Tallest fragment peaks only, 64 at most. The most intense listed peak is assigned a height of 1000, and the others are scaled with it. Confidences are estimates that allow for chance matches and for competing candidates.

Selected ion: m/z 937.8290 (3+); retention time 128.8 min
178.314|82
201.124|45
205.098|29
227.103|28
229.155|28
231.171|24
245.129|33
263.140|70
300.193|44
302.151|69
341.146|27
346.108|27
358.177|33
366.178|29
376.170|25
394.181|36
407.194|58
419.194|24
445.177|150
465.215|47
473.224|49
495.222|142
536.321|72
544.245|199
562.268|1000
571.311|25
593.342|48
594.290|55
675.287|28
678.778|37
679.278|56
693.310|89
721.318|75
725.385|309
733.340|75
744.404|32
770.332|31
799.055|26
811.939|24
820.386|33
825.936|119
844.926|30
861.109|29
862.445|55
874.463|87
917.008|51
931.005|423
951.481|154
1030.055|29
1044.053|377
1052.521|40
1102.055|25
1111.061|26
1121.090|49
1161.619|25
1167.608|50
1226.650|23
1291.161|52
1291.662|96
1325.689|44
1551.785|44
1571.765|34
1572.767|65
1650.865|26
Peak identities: 231.171 = y(2) +VL; 571.311 = y(5) +PNE; 725.385 = y(7) +PG; 951.481 = y(9) +PE; 1161.619 = y(11) +PI; 201.124 = b(2) +SL; 300.193 = b(3) +V; 536.321 = b(5) +VH; 593.342 = b(6) +G; 862.445 = b(9) +PGD; 744.404 = b(14)^2; 1650.865 = b(15) +Y; 825.936 = b(15)^2; 874.463 = b(16)^2 +P; 931.005 = b(17)^2 +I; 1044.053 = b(19)^2 +PE; 1121.090 = b(21)^2 +PG; 1226.650 = b(23)^2 +PN; 1291.161 = b(24)^2 +E; 341.146 = int(PNE); 366.178 = int(PGPN); 495.222 = int(PGPNE); 594.290 = int(PGPNEV); 1291.662 = b(24)^2 13C
Rank 1: SLVVHGPGDLRLENYPIPEPGPNEVL
Reliability: high
Next best: none
PTMs: none
Elemental formula: C127H199N33O39
Theoretical neutral mass: 2810.4603 Da
Precursor error: +1.7 ppm
Explained intensity: 44%
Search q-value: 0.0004
Protein: Sorbitol dehydrogenase (SORD, Q00796)
Position in protein: 11-36
Protein's organism: Homo sapiens

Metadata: The material is from Homo sapiens. Experimental condition: method: Orbitrap Fusion Lumos, chymotrypsin digest, EThcD. Proteins were subjected to digestion with chymotrypsin. Peptides were fragmented with HCD.